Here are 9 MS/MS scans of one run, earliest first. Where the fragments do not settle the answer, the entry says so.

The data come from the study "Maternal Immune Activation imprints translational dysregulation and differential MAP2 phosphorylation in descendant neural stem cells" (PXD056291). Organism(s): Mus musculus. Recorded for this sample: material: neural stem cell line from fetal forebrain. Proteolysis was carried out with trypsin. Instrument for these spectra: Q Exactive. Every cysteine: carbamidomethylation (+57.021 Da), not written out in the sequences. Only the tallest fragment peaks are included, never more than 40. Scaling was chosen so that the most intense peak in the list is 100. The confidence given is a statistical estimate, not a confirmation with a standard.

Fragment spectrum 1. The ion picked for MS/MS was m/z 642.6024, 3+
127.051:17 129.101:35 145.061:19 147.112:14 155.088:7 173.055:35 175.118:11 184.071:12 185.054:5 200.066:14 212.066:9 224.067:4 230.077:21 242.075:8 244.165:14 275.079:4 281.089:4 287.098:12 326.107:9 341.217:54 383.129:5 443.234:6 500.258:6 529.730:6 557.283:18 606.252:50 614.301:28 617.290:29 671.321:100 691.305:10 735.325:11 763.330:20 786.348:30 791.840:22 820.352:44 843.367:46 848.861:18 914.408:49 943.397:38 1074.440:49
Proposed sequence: none found

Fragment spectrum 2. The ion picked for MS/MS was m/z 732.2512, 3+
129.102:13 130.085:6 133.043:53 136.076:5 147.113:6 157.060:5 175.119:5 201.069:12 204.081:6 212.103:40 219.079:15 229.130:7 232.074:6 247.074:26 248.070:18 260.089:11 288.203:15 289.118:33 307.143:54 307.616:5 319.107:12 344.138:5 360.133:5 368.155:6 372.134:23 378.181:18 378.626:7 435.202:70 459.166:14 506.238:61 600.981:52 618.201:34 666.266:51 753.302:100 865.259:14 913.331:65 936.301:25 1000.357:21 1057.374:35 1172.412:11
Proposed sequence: MDPNCSCASDGSCSCAGACK - 99%
Modified residues: only the fixed ones | Intensity explained: 80% | Bond coverage: 14 of 19 | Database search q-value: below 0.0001 | From protein: Metallothionein-2 (Mt2, P02798)
What each peak is:
129.102,y1-H2O
130.085,y1-NH3
133.043,imm(C(cam))
147.113,y1
204.081,internal CA-CO
212.103,internal PN
219.079,a2
232.074,internal CA
247.074,b2
248.070,internal CS
260.089,internal SDG
307.143,y2
319.107,internal SCA
360.133,internal CAGA
372.134,internal PNC
378.181,y3
435.202,y4
459.166,internal PNCS
506.238,y5
618.201,b5
666.266,y6
753.302,y7
865.259,b7
913.331,y8
936.301,b8
1000.357,y9
1172.412,y11

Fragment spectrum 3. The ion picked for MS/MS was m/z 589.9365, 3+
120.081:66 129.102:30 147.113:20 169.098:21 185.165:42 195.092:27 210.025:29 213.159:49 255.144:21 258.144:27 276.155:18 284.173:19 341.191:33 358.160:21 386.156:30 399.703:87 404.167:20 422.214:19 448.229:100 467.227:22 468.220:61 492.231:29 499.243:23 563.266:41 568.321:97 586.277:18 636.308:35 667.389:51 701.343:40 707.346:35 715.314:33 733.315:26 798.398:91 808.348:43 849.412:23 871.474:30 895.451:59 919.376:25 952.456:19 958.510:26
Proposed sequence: EHHLSEVQNMASEEK - 99%
Modified residues: none | Intensity explained: 27% | Bond coverage: 6 of 14 | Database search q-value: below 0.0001 | From protein: Isocitrate dehydrogenase [NAD] subunit, mitochondrial (Idh3b, Q91VA7)
What each peak is:
129.102,y1-H2O
147.113,y1
258.144,y2-H2O
276.155,y2
358.160,b6-H2O++
386.156,b3-H2O
404.167,b3
467.227,internal HLSE
492.231,y4
499.243,b4-H2O
563.266,y5
586.277,b5-H2O
715.314,b6-H2O
808.348,y7
919.376,y8-NH3
Probably mixed in: TSHAAPAATSGFVGAVGHK, 3+, precursor 589.30. Ions: y2 284.173, y3 341.191, b5 468.220, y6 568.321, b7 636.308, y7 667.389, b8 707.346, y9 871.474, y10 958.510

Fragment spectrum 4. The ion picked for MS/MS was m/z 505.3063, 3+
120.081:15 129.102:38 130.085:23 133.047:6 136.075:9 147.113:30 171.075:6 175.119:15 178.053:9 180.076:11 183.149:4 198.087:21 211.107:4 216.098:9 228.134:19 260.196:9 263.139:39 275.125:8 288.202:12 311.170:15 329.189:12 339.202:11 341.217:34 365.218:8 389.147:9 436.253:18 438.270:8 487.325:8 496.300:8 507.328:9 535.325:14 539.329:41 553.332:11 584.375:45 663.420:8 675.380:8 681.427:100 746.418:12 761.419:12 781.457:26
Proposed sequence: INIPPQRGPRPIR - 70% or another sequence or form - 30%
What each peak is:
175.119,y1
211.107,b2-NH3
228.134,b2
288.202,y2
341.217,b3
438.270,b4
507.328,a5
535.325,b5

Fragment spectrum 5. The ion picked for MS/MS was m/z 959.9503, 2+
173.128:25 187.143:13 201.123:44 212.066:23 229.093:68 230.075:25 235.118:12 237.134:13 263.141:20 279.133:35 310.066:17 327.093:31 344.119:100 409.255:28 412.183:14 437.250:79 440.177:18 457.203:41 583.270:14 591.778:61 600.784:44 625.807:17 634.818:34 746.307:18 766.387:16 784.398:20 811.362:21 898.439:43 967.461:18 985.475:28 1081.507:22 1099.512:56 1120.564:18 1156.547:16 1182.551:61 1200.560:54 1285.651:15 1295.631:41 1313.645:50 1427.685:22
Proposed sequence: unidentified

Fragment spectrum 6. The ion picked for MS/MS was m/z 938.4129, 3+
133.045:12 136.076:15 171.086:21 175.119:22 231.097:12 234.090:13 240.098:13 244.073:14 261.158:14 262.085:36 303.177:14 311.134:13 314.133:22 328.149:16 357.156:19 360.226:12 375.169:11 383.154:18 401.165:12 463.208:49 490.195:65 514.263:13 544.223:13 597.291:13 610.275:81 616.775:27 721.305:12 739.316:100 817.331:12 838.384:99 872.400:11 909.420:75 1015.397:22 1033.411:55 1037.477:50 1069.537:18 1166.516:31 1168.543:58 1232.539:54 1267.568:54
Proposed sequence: CTLDPETSEPTDSLTEQAVEFCQR - 99%
Modified residues: only the fixed ones | Intensity explained: 75% | Bond coverage: 15 of 23 | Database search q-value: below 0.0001 | From protein: Long-chain-fatty-acid--CoA ligase ACSBG1 (Acsbg1, Q99PU5)
What each peak is:
133.045,a1
175.119,y1
231.097,internal ET
234.090,a2
244.073,b2-H2O
262.085,b2
303.177,y2
314.133,internal SEP
328.149,internal PET
357.156,b3-H2O
375.169,b3
401.165,internal PTDS
463.208,y3
490.195,b4
544.223,internal PETSE
610.275,y4
721.305,y5-H2O
739.316,y5
817.331,b7
838.384,y6
909.420,y7
1015.397,b9-H2O
1033.411,b9
1037.477,y8
1166.516,y9
1267.568,y10

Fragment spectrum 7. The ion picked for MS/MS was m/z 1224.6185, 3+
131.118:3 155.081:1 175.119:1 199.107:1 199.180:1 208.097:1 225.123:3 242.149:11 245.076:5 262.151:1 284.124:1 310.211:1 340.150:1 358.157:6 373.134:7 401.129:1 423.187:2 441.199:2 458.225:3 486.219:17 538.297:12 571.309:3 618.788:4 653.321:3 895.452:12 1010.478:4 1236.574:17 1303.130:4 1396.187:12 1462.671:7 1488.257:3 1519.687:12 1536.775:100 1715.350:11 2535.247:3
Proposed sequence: IQDEIPALSVSRPQTGLSFLGPEPEDLEDLYSR - 90%
Modified residues: none | Intensity explained: 44% | Bond coverage: 11 of 32 | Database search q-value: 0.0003 | From protein: 26S proteasome regulatory subunit 6B (Psmc4, P54775)
What each peak is:
175.119,y1
225.123,b2-NH3
242.149,b2
262.151,y2
284.124,internal GPE
340.150,b3-NH3
358.157,internal DEI
373.134,internal QDE
458.225,a4
486.219,b4
538.297,y4
618.788,y10++
653.321,y5
895.452,y7
1010.478,y8
1236.574,y10
1462.671,y12
1519.687,y13

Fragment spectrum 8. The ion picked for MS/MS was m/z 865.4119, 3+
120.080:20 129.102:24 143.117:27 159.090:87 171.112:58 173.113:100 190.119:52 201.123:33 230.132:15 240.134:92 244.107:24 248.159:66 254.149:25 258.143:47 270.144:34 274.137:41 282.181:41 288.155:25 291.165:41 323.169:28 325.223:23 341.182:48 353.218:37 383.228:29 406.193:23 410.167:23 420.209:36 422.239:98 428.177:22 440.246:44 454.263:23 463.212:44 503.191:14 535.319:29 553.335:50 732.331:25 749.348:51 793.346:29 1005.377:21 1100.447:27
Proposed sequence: unassigned

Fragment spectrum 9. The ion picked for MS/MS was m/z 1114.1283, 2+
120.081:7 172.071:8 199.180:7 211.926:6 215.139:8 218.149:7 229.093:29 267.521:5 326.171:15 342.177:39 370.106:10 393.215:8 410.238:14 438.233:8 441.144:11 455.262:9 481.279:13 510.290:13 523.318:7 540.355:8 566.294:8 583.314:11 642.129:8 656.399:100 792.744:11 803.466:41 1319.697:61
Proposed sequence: LINGGIAGLVGVTCVFPIDLAK - 60% or another sequence or form - 40%
What each peak is:
120.081,imm(F)
172.071,internal NG
199.180,a2
218.149,y2
229.093,internal NGG
326.171,internal PID
342.177,internal INGG
438.233,b5-NH3
455.262,b5
510.290,internal PIDLA
656.399,y6
803.466,y7
1319.697,y12